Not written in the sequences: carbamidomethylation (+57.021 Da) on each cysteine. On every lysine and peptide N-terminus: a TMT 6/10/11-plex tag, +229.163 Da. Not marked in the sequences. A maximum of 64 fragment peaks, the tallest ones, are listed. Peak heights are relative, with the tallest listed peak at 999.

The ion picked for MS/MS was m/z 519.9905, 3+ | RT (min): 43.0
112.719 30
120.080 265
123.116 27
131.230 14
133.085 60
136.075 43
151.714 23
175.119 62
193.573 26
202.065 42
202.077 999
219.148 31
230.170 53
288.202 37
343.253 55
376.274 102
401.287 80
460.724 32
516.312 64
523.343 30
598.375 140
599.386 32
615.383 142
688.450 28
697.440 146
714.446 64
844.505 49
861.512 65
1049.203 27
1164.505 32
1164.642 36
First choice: LPSAVFVVDILR (0.99)
Mods: only the fixed ones | Elemental formula: C71[13C]4H125N16[15N]O18 | Precursor error: +0.2 ppm | Share of listed intensity explained: 43% | Backbone bonds with an ion: 9 of 11 | Order not fixed by the main ion series: P2-A4
Peak assignments: 120.080 (F immonium); 697.440 (b5); 615.383 (y5); 598.375 (b4); 401.287 (y3); 861.512 (y7); 714.446 (y6); 516.312 (y4); 175.119 (y1); 343.253 (b1); 230.170 (whole tag); 844.505 (b6); 288.202 (y2)

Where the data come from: The sample analysed here came from Chryseobacterium sp. P567. Experimental condition: strain: WX1; material: cells; time: 24 h; medium: doxycycline degradation medium. Proteins were subjected to digestion with trypsin. Instrument used: Orbitrap Exploris 480. Fragmentation used: HCD.